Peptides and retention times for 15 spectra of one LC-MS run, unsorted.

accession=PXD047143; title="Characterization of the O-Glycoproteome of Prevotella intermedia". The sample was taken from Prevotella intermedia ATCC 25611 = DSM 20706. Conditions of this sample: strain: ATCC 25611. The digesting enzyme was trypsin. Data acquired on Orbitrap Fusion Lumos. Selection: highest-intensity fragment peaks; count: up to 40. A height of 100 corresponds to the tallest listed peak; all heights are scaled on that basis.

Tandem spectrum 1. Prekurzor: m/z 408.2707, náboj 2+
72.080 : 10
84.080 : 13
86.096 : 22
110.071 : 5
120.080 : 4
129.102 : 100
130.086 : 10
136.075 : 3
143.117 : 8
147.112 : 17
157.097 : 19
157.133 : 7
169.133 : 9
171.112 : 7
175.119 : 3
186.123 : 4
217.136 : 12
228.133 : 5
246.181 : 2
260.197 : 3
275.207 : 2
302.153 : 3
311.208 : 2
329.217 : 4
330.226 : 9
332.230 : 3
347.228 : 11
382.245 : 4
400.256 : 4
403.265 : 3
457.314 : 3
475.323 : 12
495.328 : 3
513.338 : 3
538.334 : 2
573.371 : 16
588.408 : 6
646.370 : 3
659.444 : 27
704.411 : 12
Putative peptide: GVAIKSIK [99%]
Interpreted peaks:
129.102 → a2
659.444 → y6
86.096 → immonium L/I
157.097 → b2
147.112 → y1
84.080 → immonium K-NH3
475.323 → y4
347.228 → y3
130.086 → y1-NH3
72.080 → immonium V
330.226 → y6++
143.117 → internal-VA-CO
171.112 → internal-VA
588.408 → y5
228.133 → b3
400.256 → internal-AIKS
329.217 → y3-H2O
260.197 → y2
457.314 → y4-H2O
538.334 → b6-H2O
Apparently also in the isolation window: IMGIAGKK, 2+, precursor 409.25. Ions: y2 275.207, b3 302.153, y3 332.230, y4 403.265, y6 573.371, y7 704.411
RT: 22.4 min

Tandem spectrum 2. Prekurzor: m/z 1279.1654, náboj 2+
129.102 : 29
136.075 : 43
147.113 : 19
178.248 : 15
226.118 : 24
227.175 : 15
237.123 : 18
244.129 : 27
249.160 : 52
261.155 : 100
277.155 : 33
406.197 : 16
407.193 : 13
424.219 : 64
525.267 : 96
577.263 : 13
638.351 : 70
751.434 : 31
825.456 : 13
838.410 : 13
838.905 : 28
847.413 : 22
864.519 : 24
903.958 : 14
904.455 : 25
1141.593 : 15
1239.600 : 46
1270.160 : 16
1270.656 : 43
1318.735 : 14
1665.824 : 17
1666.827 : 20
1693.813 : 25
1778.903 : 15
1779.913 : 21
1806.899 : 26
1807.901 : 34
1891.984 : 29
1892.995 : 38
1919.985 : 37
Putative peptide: YLENGYEITRPNGSVLLLTYNK [99%]
Interpreted peaks:
261.155 → y2
525.267 → y4
638.351 → y5
424.219 → y3
249.160 → a2
1239.600 → b10
136.075 → immonium Y
1270.656 → parent-NH3++
1892.995 → a17 13C
1919.985 → b17
1807.901 → b16 13C
277.155 → b2
751.434 → y6
129.102 → y1-H2O
1891.984 → a17
838.905 → b15-NH3++
244.129 → y2-NH3
1806.899 → b16
1693.813 → b15
904.455 → b16++ 13C
864.519 → y7
847.413 → b15++
1779.913 → a16 13C
1666.827 → a15 13C
147.113 → y1
1665.824 → a15
406.197 → b3
1270.160 → parent-H2O++
227.175 → internal-LL
1778.903 → a16
1318.735 → y12
903.958 → b16++
407.193 → y3-NH3
838.410 → b15-H2O++
577.263 → b5
RT: 44.5 min

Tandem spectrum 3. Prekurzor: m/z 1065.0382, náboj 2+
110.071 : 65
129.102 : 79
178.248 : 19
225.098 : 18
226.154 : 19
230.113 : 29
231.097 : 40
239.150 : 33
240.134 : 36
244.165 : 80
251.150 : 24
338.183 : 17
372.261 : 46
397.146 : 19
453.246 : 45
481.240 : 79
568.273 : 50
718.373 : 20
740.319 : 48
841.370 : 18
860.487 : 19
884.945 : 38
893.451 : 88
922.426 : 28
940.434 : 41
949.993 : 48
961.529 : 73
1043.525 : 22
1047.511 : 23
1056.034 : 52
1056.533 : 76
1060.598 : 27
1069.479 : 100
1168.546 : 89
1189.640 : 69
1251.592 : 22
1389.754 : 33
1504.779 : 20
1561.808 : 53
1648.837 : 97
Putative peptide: TELHSGDTVEVTTSATQKPK [99%]
Interpreted peaks:
1069.479 → b10
1648.837 → y16
1168.546 → b11
893.451 → y17++
244.165 → y2
481.240 → b4
129.102 → y1-H2O
1056.533 → parent-NH3++
961.529 → y9
1189.640 → y11
110.071 → immonium H
1561.808 → y15
1056.034 → parent-H2O++
568.273 → b5
740.319 → b7
949.993 → y18++
372.261 → y3
453.246 → a4
940.434 → b9
231.097 → b2
884.945 → y17-NH3++
1389.754 → y13
230.113 → internal-TQ
922.426 → b9-H2O
1060.598 → y10
251.150 → internal-LH
1251.592 → b12-H2O
1504.779 → y14
226.154 → y2-H2O
397.146 → internal-HSGD
860.487 → y8
841.370 → b8
225.098 → internal-HS
338.183 → internal-LHS
RT: 24.2 min

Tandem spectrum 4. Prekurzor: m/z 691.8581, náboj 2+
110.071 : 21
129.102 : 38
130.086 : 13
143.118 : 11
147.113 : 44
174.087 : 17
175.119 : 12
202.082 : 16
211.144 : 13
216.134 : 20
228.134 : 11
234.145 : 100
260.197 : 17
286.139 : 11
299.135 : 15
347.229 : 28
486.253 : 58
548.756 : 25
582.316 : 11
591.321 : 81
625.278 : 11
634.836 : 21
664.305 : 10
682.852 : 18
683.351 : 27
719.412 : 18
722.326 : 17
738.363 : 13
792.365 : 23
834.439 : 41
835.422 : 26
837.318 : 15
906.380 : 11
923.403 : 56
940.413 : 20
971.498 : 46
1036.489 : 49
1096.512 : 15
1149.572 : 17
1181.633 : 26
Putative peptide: NSPLHDGAMIISK [99%]
Interpreted peaks:
234.145 → y2
591.321 → y11++
486.253 → y9++
923.403 → b9
1036.489 → b10
971.498 → y9
147.113 → y1
834.439 → y8
129.102 → y1-H2O
347.229 → y3
683.351 → parent-NH3++
1181.633 → y11
792.365 → b8
634.836 → y12++
110.071 → immonium H
216.134 → y2-H2O
682.852 → parent-H2O++
719.412 → y7
174.087 → a2
1149.572 → b11
202.082 → b2
299.135 → b3
130.086 → y1-NH3
211.144 → internal-PL
906.380 → b9-NH3
582.316 → y11-H2O++
664.305 → b6
RT: 30.9 min

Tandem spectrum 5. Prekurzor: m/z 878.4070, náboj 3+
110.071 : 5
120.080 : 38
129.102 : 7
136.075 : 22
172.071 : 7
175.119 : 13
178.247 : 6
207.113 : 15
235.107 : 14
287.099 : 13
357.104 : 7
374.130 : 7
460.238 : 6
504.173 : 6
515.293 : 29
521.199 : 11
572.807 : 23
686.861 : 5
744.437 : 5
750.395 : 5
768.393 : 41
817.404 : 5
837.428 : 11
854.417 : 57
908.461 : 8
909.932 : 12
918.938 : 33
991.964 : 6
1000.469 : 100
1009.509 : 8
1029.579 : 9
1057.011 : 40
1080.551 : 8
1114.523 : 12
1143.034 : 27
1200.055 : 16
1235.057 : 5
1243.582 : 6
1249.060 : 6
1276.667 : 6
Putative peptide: FSNGDIYEGDYLDDERTGQGILR [99%]
Interpreted peaks:
1000.469 → y17++
854.417 → y15++
768.393 → y13++
1057.011 → y18++
120.080 → immonium F
918.938 → y16++
515.293 → y9++
1143.034 → y20++
572.807 → y10++
136.075 → immonium Y
1200.055 → y21++
207.113 → a2
235.107 → b2
175.119 → y1
287.099 → internal-NGD
1114.523 → y19++
909.932 → y16-H2O++
521.199 → b5
1029.579 → y9
172.071 → internal-NG
374.130 → internal-SNGD
1243.582 → y22++
991.964 → y17-NH3++
504.173 → b5-NH3
744.437 → y7
1235.057 → y22-NH3++
686.861 → y12++
Apparently also in the isolation window: FRPNEGNYYESPVATASAYPLMR, 3+, precursor 878.42. Ions: y6 750.395, y7 837.428, y8 908.461, y9 1009.509, y10 1080.551, y12 1276.667
RT: 43.0 min

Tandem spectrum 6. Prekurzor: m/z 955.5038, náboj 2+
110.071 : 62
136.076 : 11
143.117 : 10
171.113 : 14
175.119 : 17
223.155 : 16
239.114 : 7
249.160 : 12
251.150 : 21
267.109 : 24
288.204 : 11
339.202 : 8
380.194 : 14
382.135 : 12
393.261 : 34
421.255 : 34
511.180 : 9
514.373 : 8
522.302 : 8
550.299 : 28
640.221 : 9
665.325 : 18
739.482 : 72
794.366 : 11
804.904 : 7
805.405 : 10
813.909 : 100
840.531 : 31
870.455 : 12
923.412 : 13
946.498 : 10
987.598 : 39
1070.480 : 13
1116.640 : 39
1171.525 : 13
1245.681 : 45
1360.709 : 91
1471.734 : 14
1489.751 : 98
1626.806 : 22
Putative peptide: GILHEDEEFTPQLIIR [99%]
Interpreted peaks:
813.909 → y13++
1489.751 → y12
1360.709 → y11
739.482 → y6
110.071 → immonium H
1245.681 → y10
987.598 → y8
1116.640 → y9
421.255 → b4
393.261 → a4
840.531 → y7
550.299 → b5
267.109 → internal-HE
1626.806 → y13
251.150 → internal-LH
665.325 → b6
175.119 → y1
223.155 → internal-LH-CO
380.194 → internal-LHE
171.113 → b2
1471.734 → y12-H2O
1070.480 → b9
923.412 → b8
1171.525 → b10
870.455 → y14++
382.135 → internal-HED
794.366 → b7
288.204 → y2
805.405 → y13-H2O++ 13C
143.117 → a2
946.498 → parent-H2O++
511.180 → internal-HEDE
522.302 → a5
514.373 → y4
339.202 → internal-PQL
239.114 → internal-HE-CO
804.904 → y13-H2O++
RT: 45.4 min

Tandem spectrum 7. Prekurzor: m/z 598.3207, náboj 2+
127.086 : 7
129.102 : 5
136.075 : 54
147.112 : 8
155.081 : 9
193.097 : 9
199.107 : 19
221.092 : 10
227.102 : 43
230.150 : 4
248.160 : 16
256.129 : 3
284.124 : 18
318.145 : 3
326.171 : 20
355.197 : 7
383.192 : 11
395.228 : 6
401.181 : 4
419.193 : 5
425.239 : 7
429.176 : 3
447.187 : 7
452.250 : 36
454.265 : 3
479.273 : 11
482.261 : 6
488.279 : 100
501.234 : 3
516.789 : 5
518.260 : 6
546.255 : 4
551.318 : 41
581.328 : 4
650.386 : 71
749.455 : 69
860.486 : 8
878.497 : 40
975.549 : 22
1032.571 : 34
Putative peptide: YGPEVVVGFTK [99%]
Interpreted peaks:
488.279 → y9++
650.386 → y6
749.455 → y7
136.075 → immonium Y
227.102 → internal-PE
551.318 → y5
878.497 → y8
452.250 → y4
1032.571 → y10
975.549 → y9
326.171 → internal-PEV
199.107 → internal-PE-CO
284.124 → internal-GPE
248.160 → y2
479.273 → y9-H2O++
383.192 → internal-GPEV
221.092 → b2
193.097 → a2
155.081 → internal-GP
860.486 → y8-H2O
147.112 → y1
127.086 → internal-GP-CO
425.239 → internal-PEVV
447.187 → b4
395.228 → y3
518.260 → a5
129.102 → y1-H2O
419.193 → a4
516.789 → y10++
546.255 → b5
581.328 → internal-PEVVVG
230.150 → y2-H2O
429.176 → b4-H2O
318.145 → b3
RT: 40.2 min

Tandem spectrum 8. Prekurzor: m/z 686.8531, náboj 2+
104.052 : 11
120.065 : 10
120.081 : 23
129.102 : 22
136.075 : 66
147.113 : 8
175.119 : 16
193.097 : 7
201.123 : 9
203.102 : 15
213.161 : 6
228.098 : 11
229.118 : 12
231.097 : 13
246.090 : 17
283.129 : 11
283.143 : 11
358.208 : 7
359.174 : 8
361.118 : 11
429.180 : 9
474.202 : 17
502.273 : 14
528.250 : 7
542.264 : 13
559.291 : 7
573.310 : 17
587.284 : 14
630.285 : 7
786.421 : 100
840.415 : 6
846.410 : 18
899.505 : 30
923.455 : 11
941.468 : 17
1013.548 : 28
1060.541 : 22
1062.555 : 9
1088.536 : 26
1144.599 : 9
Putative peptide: LDMNLVNAQQAR [99%]
Interpreted peaks:
786.421 → y7
899.505 → y8
1013.548 → y9
573.310 → y5
474.202 → b4
246.090 → internal-MN
175.119 → y1
502.273 → y4
587.284 → b5
229.118 → b2
361.118 → internal-DMN
104.052 → immonium M
1144.599 → y10
201.123 → a2
359.174 → internal-MNL
559.291 → a5
213.161 → internal-LV
RT: 36.5 min

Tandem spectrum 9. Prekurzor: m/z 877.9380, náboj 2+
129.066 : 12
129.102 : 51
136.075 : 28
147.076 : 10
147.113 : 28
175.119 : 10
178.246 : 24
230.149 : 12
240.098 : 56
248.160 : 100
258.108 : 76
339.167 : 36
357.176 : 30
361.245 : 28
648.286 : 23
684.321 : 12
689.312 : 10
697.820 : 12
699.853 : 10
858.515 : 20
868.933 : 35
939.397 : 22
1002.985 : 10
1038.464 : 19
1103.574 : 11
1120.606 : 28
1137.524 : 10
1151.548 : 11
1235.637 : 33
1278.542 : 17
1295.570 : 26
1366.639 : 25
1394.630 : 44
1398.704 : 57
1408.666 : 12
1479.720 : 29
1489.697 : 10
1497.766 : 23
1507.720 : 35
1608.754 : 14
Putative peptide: EQVYDFDRQNVITK [99%]
Interpreted peaks:
248.160 → y2
258.108 → b2
1398.704 → y11
240.098 → b2-H2O
129.102 → y1-H2O
1394.630 → b11
339.167 → b3-H2O
868.933 → parent-H2O++
1507.720 → b12
1235.637 → y10
357.176 → b3
1479.720 → a12
136.075 → immonium Y
1120.606 → y9
147.113 → y1
361.245 → y3
1295.570 → b10
1366.639 → a11
1497.766 → y12
648.286 → b10++
858.515 → y7
1278.542 → b10-NH3
1608.754 → b13
697.820 → b11++
230.149 → y2-H2O
1103.574 → y9-NH3
689.312 → b11-NH3++
1489.697 → b12-H2O
699.853 → y11++
RT: 33.2 min

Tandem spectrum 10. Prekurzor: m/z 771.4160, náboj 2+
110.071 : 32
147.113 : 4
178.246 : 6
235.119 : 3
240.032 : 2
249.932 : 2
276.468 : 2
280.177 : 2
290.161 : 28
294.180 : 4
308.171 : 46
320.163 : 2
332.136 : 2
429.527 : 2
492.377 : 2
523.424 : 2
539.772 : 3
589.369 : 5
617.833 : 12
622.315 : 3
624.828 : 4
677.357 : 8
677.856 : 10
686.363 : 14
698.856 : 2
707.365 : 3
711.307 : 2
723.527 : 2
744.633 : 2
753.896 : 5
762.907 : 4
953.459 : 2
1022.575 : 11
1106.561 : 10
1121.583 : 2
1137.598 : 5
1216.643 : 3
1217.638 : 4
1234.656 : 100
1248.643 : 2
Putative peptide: GIHPDNYRPVVFK [99%]
Interpreted peaks:
1234.656 → y10
308.171 → b3
110.071 → immonium H
290.161 → b3-H2O
686.363 → y11++
617.833 → y10++
1022.575 → y8
677.856 → y11-H2O++ 13C
677.357 → y11-H2O++
589.369 → y5
1137.598 → y9
762.907 → parent-NH3++
1217.638 → y10-NH3
624.828 → b11++
147.113 → y1
294.180 → y2
235.119 → internal-HP
1216.643 → y10-H2O
953.459 → b8
1248.643 → b11
280.177 → a3
RT: 28.9 min

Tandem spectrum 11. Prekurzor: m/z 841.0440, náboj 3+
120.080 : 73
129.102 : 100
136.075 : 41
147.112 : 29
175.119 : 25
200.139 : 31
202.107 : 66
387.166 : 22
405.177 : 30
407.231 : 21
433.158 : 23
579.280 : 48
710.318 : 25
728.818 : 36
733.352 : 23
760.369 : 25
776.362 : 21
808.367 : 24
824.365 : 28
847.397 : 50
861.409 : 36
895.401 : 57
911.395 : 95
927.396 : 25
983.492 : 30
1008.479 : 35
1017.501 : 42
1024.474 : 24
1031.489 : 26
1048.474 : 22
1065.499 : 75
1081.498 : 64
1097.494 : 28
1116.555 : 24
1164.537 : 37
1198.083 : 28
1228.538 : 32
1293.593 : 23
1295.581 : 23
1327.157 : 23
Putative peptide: AKEQFEQFGPMM(ox)GLSNMGDM(ox)IK [98%]
Interpreted peaks:
129.102 → y1-H2O
911.395 → y8
1065.499 → b9
120.080 → immonium F
1081.498 → y10
847.397 → y8-CH4SO
579.280 → y5
1017.501 → y10-CH4SO
1164.537 → y11-CH4SO
728.818 → y13++
861.409 → b7
1008.479 → b8
1228.538 → y11
200.139 → b2
405.177 → internal-EQF
147.112 → y1
824.365 → y7
760.369 → y7-CH4SO
710.318 → y6
1024.474 → y9
733.352 → b6
433.158 → internal-GPMM(ox)
1295.581 → y12-CH4SO
1293.593 → b11
1048.474 → b9-NH3
387.166 → internal-EQF-H2O
407.231 → y3
RT: 43.0 min

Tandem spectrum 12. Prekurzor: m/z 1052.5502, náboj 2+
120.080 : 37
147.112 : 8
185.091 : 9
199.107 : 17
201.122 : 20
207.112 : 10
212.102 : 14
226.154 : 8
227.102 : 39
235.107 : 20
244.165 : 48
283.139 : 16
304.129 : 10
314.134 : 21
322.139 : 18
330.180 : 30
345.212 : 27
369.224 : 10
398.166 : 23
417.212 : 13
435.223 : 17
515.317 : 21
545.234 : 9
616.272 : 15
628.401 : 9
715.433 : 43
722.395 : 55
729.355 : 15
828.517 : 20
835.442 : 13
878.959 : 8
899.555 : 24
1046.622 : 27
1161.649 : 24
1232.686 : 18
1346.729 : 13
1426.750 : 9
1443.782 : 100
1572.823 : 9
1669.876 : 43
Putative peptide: ISFSPEPNADFAISLGITPK [99%]
Interpreted peaks:
1443.782 → y14
722.395 → y14++
244.165 → y2
715.433 → y7
1669.876 → y16
227.102 → internal-PE
120.080 → immonium F
330.180 → b3-H2O
345.212 → y3
1046.622 → y10
1161.649 → y11
899.555 → y9
398.166 → internal-PNAD
314.134 → internal-SPE
515.317 → y5
828.517 → y8
201.122 → b2
235.107 → internal-SF
1232.686 → y12
322.139 → internal-SFS
199.107 → internal-TP
435.223 → b4
283.139 → internal-PNA
616.272 → internal-PNADFA
212.102 → internal-PN
417.212 → b4-H2O
835.442 → y16++
1346.729 → y13
304.129 → internal-SFS-H2O
207.112 → internal-SF-CO
185.091 → internal-SP
1572.823 → y15
545.234 → internal-PNADF
1426.750 → y14-NH3
628.401 → y6
147.112 → y1
226.154 → y2-H2O
878.959 → y17++
RT: 54.2 min

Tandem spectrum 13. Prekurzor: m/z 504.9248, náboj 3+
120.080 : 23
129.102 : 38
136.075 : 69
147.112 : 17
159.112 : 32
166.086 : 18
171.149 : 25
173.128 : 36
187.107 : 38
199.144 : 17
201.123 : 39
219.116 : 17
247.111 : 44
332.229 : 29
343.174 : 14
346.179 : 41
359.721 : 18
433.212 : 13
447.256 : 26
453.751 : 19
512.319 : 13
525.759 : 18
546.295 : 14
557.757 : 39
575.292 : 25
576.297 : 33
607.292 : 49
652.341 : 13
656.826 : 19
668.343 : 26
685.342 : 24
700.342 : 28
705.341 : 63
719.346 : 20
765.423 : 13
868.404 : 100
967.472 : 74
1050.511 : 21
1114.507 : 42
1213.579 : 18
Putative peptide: LSVVM(ox)VYEEDGKK [99%]
Interpreted peaks:
868.404 → y7
967.472 → y8
136.075 → immonium Y
705.341 → y6
607.292 → y10++
247.111 → internal-VM(ox)
1114.507 → y9
346.179 → internal-VVM(ox)
557.757 → y9++
201.123 → b2
129.102 → y1-H2O
187.107 → internal-SV
173.128 → a2
576.297 → y5
159.112 → internal-SV-CO
332.229 → y3
700.342 → y12++
447.256 → y4
668.343 → y12-CH4SO++
171.149 → internal-VV-CO
575.292 → y10-CH4SO++
1050.511 → y9-CH4SO
656.826 → y11++
1213.579 → y10
525.759 → y9-CH4SO++
199.144 → internal-VV
147.112 → y1
219.116 → internal-VM(ox)-CO
546.295 → b5
433.212 → internal-SVVM(ox)
RT: 31.5 min

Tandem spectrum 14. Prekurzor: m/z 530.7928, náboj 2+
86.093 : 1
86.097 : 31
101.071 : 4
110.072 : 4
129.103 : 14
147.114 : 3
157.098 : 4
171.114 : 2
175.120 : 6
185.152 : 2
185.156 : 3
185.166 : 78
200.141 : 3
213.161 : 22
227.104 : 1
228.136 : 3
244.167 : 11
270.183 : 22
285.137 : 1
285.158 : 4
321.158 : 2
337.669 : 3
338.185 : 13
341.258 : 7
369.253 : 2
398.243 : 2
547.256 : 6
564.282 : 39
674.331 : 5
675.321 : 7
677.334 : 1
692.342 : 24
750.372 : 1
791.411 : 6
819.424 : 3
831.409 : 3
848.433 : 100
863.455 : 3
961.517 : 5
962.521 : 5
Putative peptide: VIGVQPEYR [99%]
Interpreted peaks:
848.433 → y7
185.166 → a2
564.282 → y4
86.097 → immonium L/I
692.342 → y5
213.161 → b2
270.183 → b3
129.103 → internal-GV-CO
338.185 → y2
341.258 → a4
675.321 → y5-NH3
547.256 → y4-NH3
175.120 → y1
791.411 → y6
962.521 → y8 13C
674.331 → y5-H2O
961.517 → y8
101.071 → immonium Q
285.158 → internal-GVQ
157.098 → internal-GV
337.669 → y5-H2O++
228.136 → internal-VQ
831.409 → y7-NH3
200.141 → internal-VQ-CO
369.253 → b4
398.243 → internal-IGVQ
171.114 → internal-IG
321.158 → y2-NH3
227.104 → internal-PE
RT: 29.3 min

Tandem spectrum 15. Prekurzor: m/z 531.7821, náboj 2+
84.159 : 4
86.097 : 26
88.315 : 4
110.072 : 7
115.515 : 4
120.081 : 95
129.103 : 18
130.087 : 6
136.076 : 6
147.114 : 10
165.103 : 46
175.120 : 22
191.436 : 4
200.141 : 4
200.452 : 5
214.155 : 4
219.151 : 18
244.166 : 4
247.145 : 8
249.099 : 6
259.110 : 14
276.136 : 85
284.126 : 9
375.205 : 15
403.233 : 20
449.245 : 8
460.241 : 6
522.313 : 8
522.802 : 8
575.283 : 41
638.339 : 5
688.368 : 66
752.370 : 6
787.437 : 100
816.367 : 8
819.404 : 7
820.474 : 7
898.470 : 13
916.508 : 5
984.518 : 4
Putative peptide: FQVIGDIDR [99%]
Interpreted peaks:
787.437 → y7
120.081 → immonium F
276.136 → b2
688.368 → y6
575.283 → y5
86.097 → immonium L/I
175.120 → y1
403.233 → y3
375.205 → b3
259.110 → b2-NH3
898.470 → y8-NH3
449.245 → y8-H2O++
RT: 38.1 min